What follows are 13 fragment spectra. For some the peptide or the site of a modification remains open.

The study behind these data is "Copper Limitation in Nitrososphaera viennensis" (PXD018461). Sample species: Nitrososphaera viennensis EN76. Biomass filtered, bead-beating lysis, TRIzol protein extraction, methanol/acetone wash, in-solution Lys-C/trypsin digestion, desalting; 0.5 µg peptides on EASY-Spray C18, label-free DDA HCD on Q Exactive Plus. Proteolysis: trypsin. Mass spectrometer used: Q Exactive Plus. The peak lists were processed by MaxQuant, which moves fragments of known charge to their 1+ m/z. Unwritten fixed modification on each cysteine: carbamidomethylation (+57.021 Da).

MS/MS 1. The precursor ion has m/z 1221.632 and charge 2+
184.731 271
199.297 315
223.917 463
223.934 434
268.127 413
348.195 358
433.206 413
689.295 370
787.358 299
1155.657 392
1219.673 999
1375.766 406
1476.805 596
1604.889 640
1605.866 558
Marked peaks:
y11 1219.673
y13 +GV 1375.766
y14 +T 1476.805
y15 +Q 1604.889
internal PTSF 433.206
Sequence: EYPTSFIQTGVSVIDGM[+15.9949]LTLVR (60%)

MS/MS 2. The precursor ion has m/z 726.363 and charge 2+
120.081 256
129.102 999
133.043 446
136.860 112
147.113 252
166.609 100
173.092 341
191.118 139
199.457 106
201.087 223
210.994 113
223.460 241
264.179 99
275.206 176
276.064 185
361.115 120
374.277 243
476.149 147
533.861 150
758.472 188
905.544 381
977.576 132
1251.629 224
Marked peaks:
y1 +K 147.113
y2 +K 275.206
y3 +V 374.277
y7 758.472
y8 +F 905.544
y11 +CDA 1251.629
b2 +AE 201.087
b3 +C 361.115
b4 +D 476.149
y1-H2O 129.102
a2 173.092
internal CD 276.064
imm(F) 120.081
imm(C(cam)) 133.043
Sequence: AECDAFVDAVVKK (99%)

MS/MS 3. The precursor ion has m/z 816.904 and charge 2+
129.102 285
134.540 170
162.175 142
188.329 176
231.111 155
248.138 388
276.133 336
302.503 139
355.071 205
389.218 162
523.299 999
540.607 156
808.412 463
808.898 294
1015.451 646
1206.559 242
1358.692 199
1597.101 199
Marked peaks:
y4 523.299
y8 1015.451
b2 +QF 276.133
b3 +L 389.218
y1-H2O 129.102
a2 248.138
Sequence: QFLTKDDFDGYRK (90%)

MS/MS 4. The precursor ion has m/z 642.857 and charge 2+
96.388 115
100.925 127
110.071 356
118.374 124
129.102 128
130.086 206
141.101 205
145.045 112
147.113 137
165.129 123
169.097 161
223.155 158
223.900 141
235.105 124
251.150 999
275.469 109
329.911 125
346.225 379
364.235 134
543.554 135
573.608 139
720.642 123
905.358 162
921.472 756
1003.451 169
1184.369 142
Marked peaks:
y1 +K 147.113
y8 921.472
b2 +HL 251.150
b3 +I 364.235
y1-H2O 129.102
y1-NH3 130.086
b3-H2O 346.225
a2 223.155
imm(H) 110.071
Sequence: HLIPGYDSVRK (90%)

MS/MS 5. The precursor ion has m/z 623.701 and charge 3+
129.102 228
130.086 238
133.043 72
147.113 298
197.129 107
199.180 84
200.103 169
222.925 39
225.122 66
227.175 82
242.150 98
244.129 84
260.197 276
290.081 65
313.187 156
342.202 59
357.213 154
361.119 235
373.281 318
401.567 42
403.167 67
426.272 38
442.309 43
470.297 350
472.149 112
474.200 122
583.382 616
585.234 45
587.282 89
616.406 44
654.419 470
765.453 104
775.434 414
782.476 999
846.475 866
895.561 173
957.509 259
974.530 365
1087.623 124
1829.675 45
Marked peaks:
y1 +K 147.113
y2 +L 260.197
y3 +L 373.281
y6 +CEI 775.434
y7 +A 846.475
y8 +Q 974.530
y9 +L 1087.623
b2 +KD 244.129
b3 +I 357.213
b4 +I 470.297
b5 +L 583.382
b6 +A 654.419
b7 +Q 782.476
b8 +L 895.561
y1-H2O 129.102
y1-NH3 130.086
y8-NH3 957.509
b7-NH3 765.453
internal II-CO 199.180
internal AQ 200.103
internal II 227.175
internal QL 242.150
internal CE 290.081
internal LAQ 313.187
internal DII 342.202
internal ACE 361.119
internal CEI 403.167
internal ILAQ 426.272
internal ACEI 474.200
imm(C(cam)) 133.043
Sequence: KDIILAQLQACEILLK (99%)

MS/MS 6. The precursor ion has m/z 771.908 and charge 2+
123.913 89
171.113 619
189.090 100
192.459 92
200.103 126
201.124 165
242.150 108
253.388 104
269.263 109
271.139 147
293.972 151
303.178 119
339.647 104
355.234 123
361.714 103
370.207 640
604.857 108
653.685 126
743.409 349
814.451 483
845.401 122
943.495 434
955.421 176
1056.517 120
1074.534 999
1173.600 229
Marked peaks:
y3 +AGR 303.178
y8 743.409
y9 +A 814.451
y10 +E 943.495
y11 +M 1074.534
y12 +V 1173.600
b2 +VA 171.113
b3 +A 242.150
b4 +Q 370.207
y11-H2O 1056.517
internal AQ 200.103
internal AAQ 271.139
Sequence: VAAQVMEAGALAQAGR (99%)

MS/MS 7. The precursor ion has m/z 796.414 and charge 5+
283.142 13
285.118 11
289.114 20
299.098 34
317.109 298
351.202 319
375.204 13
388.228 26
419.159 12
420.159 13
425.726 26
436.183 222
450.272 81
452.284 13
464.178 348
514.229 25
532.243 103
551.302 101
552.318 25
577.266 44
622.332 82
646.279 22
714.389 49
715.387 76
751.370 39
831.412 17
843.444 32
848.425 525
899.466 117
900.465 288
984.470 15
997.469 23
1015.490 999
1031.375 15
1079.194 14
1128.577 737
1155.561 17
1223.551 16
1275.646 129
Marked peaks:
y4 388.228
y5 +Y 551.302
y6 +A 622.332
y7 +E 751.370
y8 +P 848.425
b11 1223.551
b18++ 984.470
y8-NH3 831.412
y11-H2O 1015.490
internal PAIVA 452.284
Sequence: VVDEADRSVHDALM[+15.9949]VAKDVLEKPAIVAGGGAPEAYAAAR (60%)

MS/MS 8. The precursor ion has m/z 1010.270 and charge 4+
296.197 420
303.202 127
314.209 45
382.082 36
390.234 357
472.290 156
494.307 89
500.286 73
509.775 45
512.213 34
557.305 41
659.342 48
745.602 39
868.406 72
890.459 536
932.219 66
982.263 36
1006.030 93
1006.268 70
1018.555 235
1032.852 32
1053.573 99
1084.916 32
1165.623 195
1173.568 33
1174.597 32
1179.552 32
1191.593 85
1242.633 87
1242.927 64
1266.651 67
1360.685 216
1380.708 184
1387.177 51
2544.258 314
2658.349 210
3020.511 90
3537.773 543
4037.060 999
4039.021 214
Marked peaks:
y3 +VGK 303.202
y4 +S 390.234
y9 890.459
y10 +K 1018.555
y10++ 509.775
y11 +F 1165.623
y12 +T 1266.651
y13 +N 1380.708
b3 +LSL 314.209
b4 +W 500.286
b5 +G 557.305
b22++ 1191.593
b24 +YI 2658.349
b27 +NTF 3020.511
b3-H2O 296.197
a4 472.290
Sequence: LSLWGDDINKIQAGDRISVENGYINTFKGENSISVGK (90%)

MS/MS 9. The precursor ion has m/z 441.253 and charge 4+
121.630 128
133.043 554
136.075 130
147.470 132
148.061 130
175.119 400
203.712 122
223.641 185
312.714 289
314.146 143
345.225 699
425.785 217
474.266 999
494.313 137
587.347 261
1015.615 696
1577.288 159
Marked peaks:
y1 +R 175.119
y3 +GI 345.225
y4 +E 474.266
y5 +L 587.347
b8 1015.615
imm(C(cam)) 133.043
Sequence: RLIRPIEHCLEGIR (90%)

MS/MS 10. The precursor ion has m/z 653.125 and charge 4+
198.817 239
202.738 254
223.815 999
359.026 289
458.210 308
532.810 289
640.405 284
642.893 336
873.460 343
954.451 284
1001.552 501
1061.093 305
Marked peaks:
y7 873.460
y8 +K 1001.552
b6 640.405
Sequence: IGLVKEGATLDDILGLKVEDLLER (60%)

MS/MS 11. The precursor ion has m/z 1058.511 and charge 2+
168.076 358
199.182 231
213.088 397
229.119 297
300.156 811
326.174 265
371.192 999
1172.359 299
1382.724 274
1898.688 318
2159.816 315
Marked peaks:
b2 +DL 229.119
b3 +A 300.156
b4 +A 371.192
Sequence: DLAAILAM[+15.9949]YSDDIEFTSPK (60%)

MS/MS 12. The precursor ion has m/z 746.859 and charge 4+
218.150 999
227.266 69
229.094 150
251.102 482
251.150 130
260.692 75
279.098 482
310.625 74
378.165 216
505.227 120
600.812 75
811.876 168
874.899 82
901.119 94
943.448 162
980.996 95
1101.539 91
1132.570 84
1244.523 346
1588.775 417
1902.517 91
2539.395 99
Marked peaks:
y2 +AK 218.150
y5 +DGD 505.227
y12 1244.523
y15++ +HLK 811.876
Sequence: SLKNNSGGGDAVYVHLKGPDEFGHDGDAK (60%)

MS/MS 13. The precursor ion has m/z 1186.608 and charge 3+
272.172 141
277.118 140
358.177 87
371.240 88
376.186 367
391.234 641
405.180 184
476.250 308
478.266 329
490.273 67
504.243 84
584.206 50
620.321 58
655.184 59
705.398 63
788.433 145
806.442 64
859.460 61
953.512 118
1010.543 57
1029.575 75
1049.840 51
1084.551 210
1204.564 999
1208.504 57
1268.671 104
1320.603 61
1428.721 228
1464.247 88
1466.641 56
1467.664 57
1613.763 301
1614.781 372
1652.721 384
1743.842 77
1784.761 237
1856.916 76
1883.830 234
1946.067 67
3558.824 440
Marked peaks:
y3 +PFK 391.234
y4 +S 478.266
y6 +NI 705.398
y7 +T 806.442
y8 +F 953.512
y9 +M 1084.551
y11 +AL 1268.671
y12 +C 1428.721
y14 +GQ 1613.763
b4 405.180
b5 +V 504.243
b8 +KGV 788.433
b9 +A 859.460
b11 +GI 1029.575
a5 476.250
y14 13C 1614.781
Sequence: AFEGVKGVAGIESLSKELEGQCALMFTNISPFK (90%)